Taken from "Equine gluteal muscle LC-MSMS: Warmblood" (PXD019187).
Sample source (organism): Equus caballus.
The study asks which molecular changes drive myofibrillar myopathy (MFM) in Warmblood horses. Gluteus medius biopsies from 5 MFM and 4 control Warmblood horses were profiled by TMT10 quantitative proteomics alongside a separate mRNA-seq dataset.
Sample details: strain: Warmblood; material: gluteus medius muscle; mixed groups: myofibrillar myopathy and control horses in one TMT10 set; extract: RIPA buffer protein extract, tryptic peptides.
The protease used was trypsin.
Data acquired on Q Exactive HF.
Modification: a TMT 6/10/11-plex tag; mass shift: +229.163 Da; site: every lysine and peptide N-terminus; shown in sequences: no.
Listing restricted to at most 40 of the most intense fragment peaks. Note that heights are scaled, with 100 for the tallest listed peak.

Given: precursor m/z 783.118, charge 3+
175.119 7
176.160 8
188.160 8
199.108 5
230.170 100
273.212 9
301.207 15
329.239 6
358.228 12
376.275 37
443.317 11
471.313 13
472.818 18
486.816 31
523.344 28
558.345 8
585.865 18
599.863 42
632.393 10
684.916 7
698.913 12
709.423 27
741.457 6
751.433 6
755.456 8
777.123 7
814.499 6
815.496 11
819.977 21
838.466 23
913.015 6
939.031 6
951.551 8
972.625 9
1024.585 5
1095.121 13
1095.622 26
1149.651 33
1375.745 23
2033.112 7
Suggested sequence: AGISGKPEPTIEWFK
Estimated probability: 0.99
Mods: only the fixed ones
Monoisotopic mass: 2346.3556 Da
Matched intensity: 75%
Observed mass: 2346.332 Da
Stretches of unproven order: G5-K6, P7-E8, P9-T10
Labelled peaks:
| m/z | ion |
|---|---|
| 376.275 | y1+ |
| 523.344 | y2+ |
| 709.423 | y3+ |
| 838.466 | y4+ |
| 951.551 | y5+ |
| 1149.651 | y7+ |
| 1375.745 | y9+ |
| 939.031 | y12++ |
| 301.207 | b1+ |
| 358.228 | b2+ |
| 471.313 | b3+ |
| 558.345 | b4+ |
| 972.625 | b6+ |
| 486.816 | b6++ |
| 599.863 | b8++ |
| 698.913 | b10++ |
| 755.456 | b11++ |
| 819.977 | b12++ |
| 913.015 | b13++ |
| 273.212 | a1+ |
| 443.317 | a3+ |
| 777.123 | parent-H2O+++ |
| 199.108 | internal PT |
| 230.170 | intact tag |